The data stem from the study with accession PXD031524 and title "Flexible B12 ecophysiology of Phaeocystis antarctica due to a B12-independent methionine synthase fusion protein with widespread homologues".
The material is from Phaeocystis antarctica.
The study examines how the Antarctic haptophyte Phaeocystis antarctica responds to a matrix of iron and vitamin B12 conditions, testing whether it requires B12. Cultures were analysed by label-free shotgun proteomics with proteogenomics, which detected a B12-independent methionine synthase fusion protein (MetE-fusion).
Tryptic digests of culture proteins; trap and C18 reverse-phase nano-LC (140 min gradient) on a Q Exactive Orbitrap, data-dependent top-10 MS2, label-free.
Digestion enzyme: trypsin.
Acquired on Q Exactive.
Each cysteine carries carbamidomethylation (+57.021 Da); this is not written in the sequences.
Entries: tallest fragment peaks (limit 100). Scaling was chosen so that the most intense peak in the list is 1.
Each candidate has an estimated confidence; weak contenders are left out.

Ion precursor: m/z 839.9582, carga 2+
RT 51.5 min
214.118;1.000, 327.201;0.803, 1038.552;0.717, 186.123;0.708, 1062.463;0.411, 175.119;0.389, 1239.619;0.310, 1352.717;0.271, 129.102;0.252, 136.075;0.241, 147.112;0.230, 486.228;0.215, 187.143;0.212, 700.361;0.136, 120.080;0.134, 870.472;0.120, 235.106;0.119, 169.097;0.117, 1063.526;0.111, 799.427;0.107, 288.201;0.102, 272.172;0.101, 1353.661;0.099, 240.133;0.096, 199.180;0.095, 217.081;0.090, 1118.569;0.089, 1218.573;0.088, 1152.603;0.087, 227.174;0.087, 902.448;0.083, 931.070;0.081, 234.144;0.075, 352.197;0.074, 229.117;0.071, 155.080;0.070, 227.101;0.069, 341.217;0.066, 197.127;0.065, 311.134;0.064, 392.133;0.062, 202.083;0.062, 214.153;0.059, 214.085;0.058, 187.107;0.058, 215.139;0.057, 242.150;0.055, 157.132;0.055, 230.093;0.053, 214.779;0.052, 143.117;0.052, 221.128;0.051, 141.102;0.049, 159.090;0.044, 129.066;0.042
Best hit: NVILSNPAAVTLHDSK (99%)
PTMs: none | Formula: C73H123N21O24 | Error: -1.9 ppm | From protein: E1 ubiquitin-activating enzyme (PANT1444_LOCUS20518, A0A7S0I4P3) | Residues: 52-67 | Species: Phaeocystis antarctica | Order taken from the database: N1-V2, P7-A8, T11-L12, H13-D14
Peak assignments:
| m/z | ion |
|---|---|
| 214.118 | b2 |
| 327.201 | b3 |
| 1038.552 | y10 |
| 186.123 | a2 |
| 1239.619 | y12 |
| 1352.717 | y13 |
| 129.102 | y1-H2O |
| 147.112 | y1 |
| 486.228 | y4 |
| 187.143 | internal-TL-CO |
| 700.361 | y6 |
| 870.472 | y8 |
| 169.097 | internal-PA |
| 799.427 | y7 |
| 240.133 | internal-PAA |
| 199.180 | internal-IL-CO |
| 1152.603 | y11 |
| 227.174 | internal-IL |
| 234.144 | y2 |
| 352.197 | internal-TLH |
| 197.127 | internal-TL-H2O |
| 202.083 | internal-SN |
| 215.139 | internal-TL |
| 242.150 | internal-AAV |
| 141.102 | internal-PA-CO |